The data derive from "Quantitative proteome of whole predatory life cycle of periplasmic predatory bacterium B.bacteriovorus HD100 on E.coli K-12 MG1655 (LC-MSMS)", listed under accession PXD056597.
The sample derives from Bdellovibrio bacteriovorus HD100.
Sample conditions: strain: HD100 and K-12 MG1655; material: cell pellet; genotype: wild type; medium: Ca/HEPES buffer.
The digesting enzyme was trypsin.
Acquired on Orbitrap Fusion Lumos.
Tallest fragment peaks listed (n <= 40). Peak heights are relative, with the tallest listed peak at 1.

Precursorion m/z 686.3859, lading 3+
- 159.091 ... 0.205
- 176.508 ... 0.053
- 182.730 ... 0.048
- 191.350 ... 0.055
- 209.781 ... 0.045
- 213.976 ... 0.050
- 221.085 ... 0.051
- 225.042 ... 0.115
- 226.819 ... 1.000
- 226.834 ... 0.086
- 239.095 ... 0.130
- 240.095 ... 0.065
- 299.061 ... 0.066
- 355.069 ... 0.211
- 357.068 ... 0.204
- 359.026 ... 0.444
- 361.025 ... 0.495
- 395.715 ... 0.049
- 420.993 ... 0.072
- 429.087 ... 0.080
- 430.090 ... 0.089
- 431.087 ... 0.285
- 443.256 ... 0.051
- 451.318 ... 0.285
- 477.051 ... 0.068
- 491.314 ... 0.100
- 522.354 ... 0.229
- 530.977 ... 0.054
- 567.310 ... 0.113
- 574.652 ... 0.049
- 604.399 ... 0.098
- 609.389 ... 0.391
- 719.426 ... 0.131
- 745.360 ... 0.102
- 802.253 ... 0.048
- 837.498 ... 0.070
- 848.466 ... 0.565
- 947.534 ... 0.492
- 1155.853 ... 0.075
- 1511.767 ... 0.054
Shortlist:
1. [+304.2071]-SVIDEVWSDLSAK[+304.2071] (prob. 0.99)
Theoretical neutral mass: 2056.1338 Da
Mass error: +1.0 ppm
Intensity explained: 37%
Observed mass: 2056.136 Da
Order not shown by the fragments: S1-V2, W7-S8, D9-L10
Interpreted peaks:
451.32 → y1
522.35 → y2
609.39 → y3
837.50 → y5
491.31 → b2
604.40 → b3
719.43 → b4
848.47 → b5
947.53 → b6
159.09 → immonium W